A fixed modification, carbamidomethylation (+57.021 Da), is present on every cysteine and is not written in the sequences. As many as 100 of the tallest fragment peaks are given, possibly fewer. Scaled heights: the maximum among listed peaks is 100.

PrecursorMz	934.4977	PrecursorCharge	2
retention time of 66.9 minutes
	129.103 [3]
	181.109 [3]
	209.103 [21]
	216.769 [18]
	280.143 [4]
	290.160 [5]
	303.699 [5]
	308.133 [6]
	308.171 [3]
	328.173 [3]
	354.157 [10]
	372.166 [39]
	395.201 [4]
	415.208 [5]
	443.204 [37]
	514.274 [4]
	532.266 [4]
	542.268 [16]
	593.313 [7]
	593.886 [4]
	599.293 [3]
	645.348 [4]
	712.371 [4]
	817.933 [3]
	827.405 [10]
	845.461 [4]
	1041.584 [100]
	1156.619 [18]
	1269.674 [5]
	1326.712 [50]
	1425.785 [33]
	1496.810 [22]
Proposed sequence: YAHAVGLDPVSIIHGYR [99%]
Modified residues: none | Calculated monoisotopic mass: 1866.9741 Da | Precursor mass error: +3.6 ppm | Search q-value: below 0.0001 | Protein match: Helix-turn-helix domain-containing protein (IGS65_007530, A0AAX1K288) | Location: 56-72 | Precursor neutral mass: 1866.981 Da | Residues the ladder does not order: Y1-H3, P9-V10, S11-I12, G15-R17
Fragment annotation: {"y3": 395.201, "y4": 532.266, "y5": 645.348, "y7": 845.461, "y9": 1041.584, "y10": 1156.619, "y11": 1269.674, "y12": 1326.712, "y13": 1425.785, "y14": 1496.810, "b3": 372.166, "b4": 443.204, "b5": 542.268, "b6": 599.293, "b7": 712.371, "b8": 827.405, "b3-18": 354.157, "a4": 415.208, "a5": 514.274, "int AH-28": 181.109, "int AH": 209.103, "int HAV": 308.171}

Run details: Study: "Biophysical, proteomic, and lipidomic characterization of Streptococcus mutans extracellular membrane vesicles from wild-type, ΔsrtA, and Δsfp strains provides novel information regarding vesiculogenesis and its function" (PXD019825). Species: Streptococcus mutans serotype C. Sample details: material: cytoplasmic membrane; medium: Terleckyj defined medium; genotype: srtA deletion. The sample was digested using trypsin. Recorded on Q Exactive HF.